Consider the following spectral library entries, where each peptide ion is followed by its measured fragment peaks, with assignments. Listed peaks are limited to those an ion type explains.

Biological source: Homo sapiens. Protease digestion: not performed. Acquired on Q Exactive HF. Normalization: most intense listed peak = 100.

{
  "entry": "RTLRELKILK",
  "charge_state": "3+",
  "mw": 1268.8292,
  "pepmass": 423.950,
  "peakList": {"129.10": [15, "y1-H2O"], "130.09": [7, "y1-NH3"], "147.11": [9, "y1"], "260.20": [3, "y2"], "527.34": [1, "b4"], "639.36": [1, "b5-NH3"], "656.39": [2, "b5"], "752.44": [2, "b6-NH3"], "769.47": [2, "b6"], "880.54": [4, "b7-NH3"], "897.57": [36, "b7"], "982.66": [33, "a8"], "992.64": [20, "b8-H2O"], "1010.65": [31, "b8"], "1095.74": [46, "a9"], "1106.71": [3, "b9-NH3"], "1123.73": [46, "b9"], "1269.84": [100, "precursor"]}
}
Confidence in the match: 0.99